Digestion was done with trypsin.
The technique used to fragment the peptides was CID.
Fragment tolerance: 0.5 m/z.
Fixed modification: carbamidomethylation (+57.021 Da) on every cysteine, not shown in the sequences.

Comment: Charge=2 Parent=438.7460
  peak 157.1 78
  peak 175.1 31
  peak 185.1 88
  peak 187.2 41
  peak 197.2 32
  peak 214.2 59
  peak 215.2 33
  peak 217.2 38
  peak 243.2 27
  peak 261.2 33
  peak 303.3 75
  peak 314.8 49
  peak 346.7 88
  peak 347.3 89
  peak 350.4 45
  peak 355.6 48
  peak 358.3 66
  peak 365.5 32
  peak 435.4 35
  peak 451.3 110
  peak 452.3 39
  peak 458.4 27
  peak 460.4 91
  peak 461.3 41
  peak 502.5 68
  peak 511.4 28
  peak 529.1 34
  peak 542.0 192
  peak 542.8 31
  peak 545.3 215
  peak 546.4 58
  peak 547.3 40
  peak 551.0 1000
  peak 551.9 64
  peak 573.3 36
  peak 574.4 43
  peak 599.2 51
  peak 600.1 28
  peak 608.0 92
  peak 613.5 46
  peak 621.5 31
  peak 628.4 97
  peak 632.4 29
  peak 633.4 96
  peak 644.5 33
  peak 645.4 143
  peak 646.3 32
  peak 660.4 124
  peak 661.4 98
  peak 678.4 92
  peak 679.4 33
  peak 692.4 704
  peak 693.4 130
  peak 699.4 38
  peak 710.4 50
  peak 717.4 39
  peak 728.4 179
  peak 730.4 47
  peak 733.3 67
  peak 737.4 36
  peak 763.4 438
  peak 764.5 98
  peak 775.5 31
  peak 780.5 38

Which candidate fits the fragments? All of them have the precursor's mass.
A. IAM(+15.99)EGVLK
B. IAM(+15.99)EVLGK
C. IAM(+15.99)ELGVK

C, sequence IAM(+15.99)ELGVK. Ion types: b and y; matched: 7 for A, 7 for B and 9 for C.

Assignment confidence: 0.98
Fragment assignments: 157.1 a(2), 185.1 b(2), 303.3 y(3), 346.7 y(6)++, 545.3 y(5), 574.4 b(5), 692.4 y(6), 693.4 y(6) 13C, 730.4 b(7), 763.4 y(7), 764.5 y(7) 13C